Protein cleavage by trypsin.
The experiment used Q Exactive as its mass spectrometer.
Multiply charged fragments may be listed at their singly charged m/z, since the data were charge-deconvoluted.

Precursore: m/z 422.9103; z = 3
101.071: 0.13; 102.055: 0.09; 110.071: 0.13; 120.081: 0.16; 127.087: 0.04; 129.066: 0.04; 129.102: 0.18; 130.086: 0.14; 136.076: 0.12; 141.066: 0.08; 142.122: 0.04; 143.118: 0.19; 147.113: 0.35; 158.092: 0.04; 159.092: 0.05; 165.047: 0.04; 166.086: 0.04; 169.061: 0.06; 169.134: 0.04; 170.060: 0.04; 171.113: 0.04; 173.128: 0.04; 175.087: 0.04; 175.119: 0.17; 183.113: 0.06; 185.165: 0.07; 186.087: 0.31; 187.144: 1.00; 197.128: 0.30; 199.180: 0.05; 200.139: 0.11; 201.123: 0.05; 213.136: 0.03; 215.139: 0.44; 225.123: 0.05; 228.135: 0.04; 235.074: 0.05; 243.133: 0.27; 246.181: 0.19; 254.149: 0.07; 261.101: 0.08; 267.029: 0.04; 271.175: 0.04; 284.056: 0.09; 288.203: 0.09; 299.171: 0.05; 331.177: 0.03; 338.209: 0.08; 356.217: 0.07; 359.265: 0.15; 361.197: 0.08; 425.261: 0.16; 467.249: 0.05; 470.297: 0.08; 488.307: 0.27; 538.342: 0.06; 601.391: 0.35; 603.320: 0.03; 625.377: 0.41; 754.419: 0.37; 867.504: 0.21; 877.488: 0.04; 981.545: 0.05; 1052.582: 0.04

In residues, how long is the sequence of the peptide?
A total of 11 residues.

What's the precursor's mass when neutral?
1265.709 Da. Working: subtract the proton mass 1.00728 from the m/z, then multiply by 3.

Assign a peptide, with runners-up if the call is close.
TLANLESIHIR (99%)

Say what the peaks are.
imm(E) 102.06 | imm(H) 110.07 | y1-NH3 158.09 | SI-CO internal 173.13 | y1 175.12 | SI-H2O internal 183.11 | AN internal 186.09 | a2 187.14 | b2-H2O 197.13 | NL-CO internal 200.14 | SI internal 201.12 | y3²⁺ 213.14 | b2 215.14 | LE-H2O internal 225.12 | NL internal 228.14 | LE internal 243.13 | y2-NH3 271.18 | y2 288.20 | LAN internal 299.17 | y3 425.26 | y4 538.34 | y5 625.38 | y6 754.42 | y7 867.50 | y8 981.55 | y9 1052.58

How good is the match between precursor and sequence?
The mass error is -0.1 ppm, as the calculated m/z is 422.9103.